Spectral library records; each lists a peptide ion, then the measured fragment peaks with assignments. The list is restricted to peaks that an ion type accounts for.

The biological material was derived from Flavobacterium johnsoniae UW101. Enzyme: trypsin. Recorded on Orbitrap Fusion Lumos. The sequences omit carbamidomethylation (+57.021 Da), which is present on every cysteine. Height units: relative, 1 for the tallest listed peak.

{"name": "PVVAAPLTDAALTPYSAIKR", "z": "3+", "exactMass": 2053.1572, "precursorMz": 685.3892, "Mz": [169.133,171.112,175.118,183.148,197.128,211.143,242.150,296.195,312.191,339.201,367.232,417.743,419.191,427.217,438.270,468.265,498.254,569.290,574.365,648.405,737.428,799.942,817.453,834.479,864.477,935.523,1006.557,1048.609,1190.682,1305.709,1406.751], "ab": [0.44,0.09,0.22,0.08,0.30,0.13,0.07,0.19,0.08,0.07,0.15,0.13,0.08,0.21,0.22,0.09,0.12,0.09,0.15,0.08,0.15,0.07,0.07,1.00,0.16,0.60,0.08,0.33,0.13,0.16,0.18], "ion": ["a2","internal VA","y1","internal PL-CO","b2","internal PL","internal VAA","b3","internal PLT","internal VAAP","b4","y7^2","internal PYSA","internal PLTD","b5","y8^2","internal PLTDA","internal PLTDAA","y5","b7","y6","y15-H2O^2","y7-NH3","y7","b9","b10","b11","y9","y11","y12","y13"]}
Confidence in the match: 99%

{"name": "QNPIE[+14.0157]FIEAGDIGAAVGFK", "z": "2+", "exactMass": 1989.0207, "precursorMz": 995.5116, "Mz": [183.148,211.143,225.097,226.081,243.108,263.138,291.133,294.180,323.134,340.160,351.201,354.201,435.233,436.217,450.269,501.269,521.306,578.291,579.276,592.343,649.364,762.447,934.494,1005.531,1134.571,1247.657,1394.720,1537.778], "ab": [1.00,0.58,0.39,0.41,0.80,0.21,0.24,0.20,0.72,0.48,0.78,0.99,0.19,0.98,0.70,0.38,0.57,0.16,0.40,0.21,0.84,0.72,0.53,0.49,0.62,0.47,0.36,0.22], "ion": ["internal PI-CO","internal PI","b2-H2O","b2-NH3","b2","internal E[+14.0157]F-CO","internal E[+14.0157]F","y2","b3-NH3","b3","y3","internal PIE[+14.0157]","b4-H2O","b4-NH3","y4","internal PIE[+14.0157]F","y5","b5-H2O","b5-NH3","y6","y7","y8","y10","y11","y12","y13","y14","y15"]}
Confidence in the match: 90%

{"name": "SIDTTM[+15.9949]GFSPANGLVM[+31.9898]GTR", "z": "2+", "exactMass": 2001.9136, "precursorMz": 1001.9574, "Mz": [173.128,175.118,185.091,186.087,201.122,312.154,316.150,330.165,333.187,496.217,500.234,595.284,765.388,879.430,950.476,1030.494,1047.520,1134.550,1281.618,1338.639,1421.675], "ab": [0.33,0.15,0.12,0.13,0.15,0.10,0.14,0.09,0.14,0.10,0.11,0.10,0.20,0.15,0.09,0.11,1.00,0.73,0.23,0.44,0.24], "ion": ["a2","y1","internal SP","internal AN","b2","internal IDT-H2O","b3","internal IDT","y3","y4","b5-H2O","y5","y7","y8","y9","y10-NH3","y10","y11","y12","y13","y14-CH4SO"]}
Confidence in the match: 90%